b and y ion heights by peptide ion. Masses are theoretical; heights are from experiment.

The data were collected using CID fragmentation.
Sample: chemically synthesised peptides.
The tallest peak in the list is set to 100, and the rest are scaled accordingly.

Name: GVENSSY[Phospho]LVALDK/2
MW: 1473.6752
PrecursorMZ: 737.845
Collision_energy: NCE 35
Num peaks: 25
262.140 35 y2
286.140 7 b3
375.224 32 y3
400.183 10 b4
446.261 100 y4
487.215 12 b5
494.741 1 y8^2
538.257 6 y9^2
545.329 32 y5
574.247 4 b6
595.279 18 y10^2
658.413 25 y6
659.800 70 y11^2
709.334 5 y12^2
817.276 8 b7
901.443 33 y7
930.360 14 b8
988.475 48 y8
1029.429 48 b9
1075.507 50 y9
1100.466 29 b10
1189.550 49 y10
1213.550 43 b11
1318.593 4 y11
1328.577 10 b12

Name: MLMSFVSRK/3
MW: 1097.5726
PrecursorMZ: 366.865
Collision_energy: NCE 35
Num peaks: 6
245.132 14 b2
318.695 1 y5^2
390.246 4 y3
427.731 70 y7^2
484.273 100 y8^2
489.314 3 y4

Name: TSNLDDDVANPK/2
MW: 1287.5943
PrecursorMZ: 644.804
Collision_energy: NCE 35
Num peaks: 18
189.087 2 b2
244.166 37 y2
303.130 11 b3
358.208 37 y3
416.214 23 b4
429.246 26 y4
528.314 12 y5
531.241 16 b5
550.765 41 y10^2
594.281 6 y11^2
758.368 32 y7
761.295 4 b7
860.363 6 b8
873.395 100 y8
931.400 18 b9
986.479 22 y9
1045.443 34 b10
1100.522 22 y10

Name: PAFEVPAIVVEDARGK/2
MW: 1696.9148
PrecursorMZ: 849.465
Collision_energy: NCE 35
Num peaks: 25
316.166 4 b3
431.272 6 y4
445.208 17 b4
544.277 23 b5
546.299 3 y5
577.830 3 y11^2
627.364 2 y12^2
641.329 1 b6
675.342 4 y6
712.366 2 b7
747.901 2 b14^2
765.420 12 y14^2
774.410 9 y7
800.938 3 y15^2
825.451 6 b8
873.479 11 y8
924.519 5 b9
986.563 4 y9
1023.587 2 b10
1057.600 3 y10
1152.630 2 b11
1154.653 100 y11
1253.721 8 y12
1267.657 3 b12
1382.764 2 y13

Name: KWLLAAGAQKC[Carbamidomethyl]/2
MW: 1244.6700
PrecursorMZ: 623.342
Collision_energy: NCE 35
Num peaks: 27
179.048 10 y1
282.134 2 y5^2
307.143 17 y2
315.182 9 b2
342.216 2 b6^2
370.726 1 b7^2
406.245 3 b8^2
428.266 23 b3
435.202 16 y3
466.255 2 y9^2
470.274 9 b9^2
506.239 14 y4
534.322 48 b10^2
541.350 74 b4
559.295 33 y10^2
563.261 76 y5
612.387 53 b5
634.298 49 y6
683.424 62 b6
705.335 74 y7
740.445 23 b7
811.482 31 b8
818.419 70 y8
931.503 84 y9
939.541 91 b9
1067.636 59 b10
1117.582 100 y10

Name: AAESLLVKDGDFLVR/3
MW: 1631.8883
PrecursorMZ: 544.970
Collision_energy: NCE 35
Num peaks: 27
267.674 2 y4^2
272.124 4 b3
274.187 4 y2
325.187 2 y5^2
359.156 3 b4
387.271 7 y3
406.747 3 b8^2
464.261 3 b9^2
472.240 12 b5
475.259 18 y8^2
492.772 3 b10^2
524.793 35 y9^2
534.340 8 y4
581.335 56 y10^2
585.324 8 b6
623.819 7 b12^2
637.877 13 y11^2
649.367 3 y5
680.361 3 b13^2
681.393 27 y12^2
684.393 8 b7
706.388 3 y6
729.896 1 b14^2
745.914 100 y13^2
781.433 7 y14^2
821.415 9 y7
1099.563 2 b11

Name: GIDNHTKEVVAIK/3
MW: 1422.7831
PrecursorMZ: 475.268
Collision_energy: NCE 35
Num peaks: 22
147.113 2 y1
171.113 4 b2
260.197 2 y2
286.140 1 b3
331.234 3 y3
383.696 2 b7^2
393.758 3 y7^2
430.302 5 y4
444.282 6 y8^2
448.217 5 b8^2
497.751 5 b9^2
512.811 3 y9^2
529.371 4 y5
537.242 2 b5
547.285 2 b10^2
569.833 9 y10^2
582.804 5 b11^2
627.346 100 y11^2
638.289 2 b6
639.346 5 b12^2
658.413 4 y6
766.384 1 b7

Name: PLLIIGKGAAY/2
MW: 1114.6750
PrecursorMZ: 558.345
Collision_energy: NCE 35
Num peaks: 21
182.081 12 y1
211.144 42 b2
253.118 10 y2
324.155 69 y3
340.192 2 y7^2
381.177 3 y4
396.734 1 y8^2
432.289 1 b9^2
437.312 79 b4
467.808 7 b10^2
509.272 12 y5
550.396 4 b5
566.293 79 y6
607.418 7 b6
679.377 100 y7
735.513 6 b7
792.461 61 y8
863.571 19 b9
905.545 65 y9
934.608 35 b10
1018.630 4 y10

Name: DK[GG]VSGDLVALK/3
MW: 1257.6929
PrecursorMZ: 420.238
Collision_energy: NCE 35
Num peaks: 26
147.113 6 y1
215.655 9 y4^2
229.124 9 b3^2
260.197 11 y2
272.640 13 b4^2
301.151 6 b5^2
329.710 4 y6^2
331.234 59 y3
358.172 44 b2
401.737 100 y8^2
430.302 51 y4
451.271 49 y9^2
457.241 26 b3
464.740 29 b8^2
500.259 11 b9^2
543.386 17 y5
544.273 13 b4
556.801 7 b10^2
572.340 20 y10^2
601.294 7 b5
658.413 4 y6
715.435 10 y7
716.321 20 b6
802.467 11 y8
829.405 10 b7
901.535 1 y9

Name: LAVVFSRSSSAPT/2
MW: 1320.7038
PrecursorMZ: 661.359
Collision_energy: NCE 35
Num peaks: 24
217.118 33 y2
284.197 3 b3
288.155 7 y3
375.187 2 y4
383.265 3 b4
430.753 2 b8^2
462.219 2 y5
519.764 1 y10^2
530.334 4 b5
549.251 4 y6
553.304 3 b11^2
569.299 4 y11^2
601.830 12 b12^2
617.366 2 b6
705.353 3 y7
773.467 7 b7
792.385 7 y8
860.499 5 b8
939.453 13 y9
947.531 12 b9
1034.563 20 b10
1038.521 6 y10
1105.600 100 b11
1137.590 1 y11